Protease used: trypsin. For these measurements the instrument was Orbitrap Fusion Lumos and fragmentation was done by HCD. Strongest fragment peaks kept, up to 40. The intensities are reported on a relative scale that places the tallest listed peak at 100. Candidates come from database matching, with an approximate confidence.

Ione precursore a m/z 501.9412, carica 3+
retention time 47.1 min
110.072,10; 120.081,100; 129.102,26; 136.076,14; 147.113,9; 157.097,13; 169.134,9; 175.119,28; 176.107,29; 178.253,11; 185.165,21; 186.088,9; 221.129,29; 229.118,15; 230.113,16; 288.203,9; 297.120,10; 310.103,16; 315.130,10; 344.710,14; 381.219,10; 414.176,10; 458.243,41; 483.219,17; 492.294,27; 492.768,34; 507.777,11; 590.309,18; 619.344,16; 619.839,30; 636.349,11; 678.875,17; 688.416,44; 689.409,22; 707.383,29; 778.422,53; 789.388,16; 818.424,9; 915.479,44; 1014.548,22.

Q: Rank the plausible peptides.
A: FTQIVHAANYALR (0.99)

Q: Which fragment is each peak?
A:
m/z 120.081: imm. F
m/z 778.422: y(7)
m/z 915.479: y(8)
m/z 458.243: y(8)++
m/z 619.839: y(11)-NH3++
m/z 707.383: y(6)
m/z 221.129: a(2)
m/z 175.119: y(1)
m/z 1014.548: y(9)
m/z 678.875: y(12)++
m/z 230.113: internal TQ
m/z 136.076: imm. Y
m/z 507.777: y(9)++
m/z 636.349: y(5)
m/z 110.072: imm. H
m/z 186.088: internal AN
m/z 288.203: y(2)

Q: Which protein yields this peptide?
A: Carbon monoxide dehydrogenase/acetyl-CoA synthase subunit alpha (P27988), residues 212 to 224 (not unique: other genes encoding it, 1).

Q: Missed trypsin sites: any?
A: None present.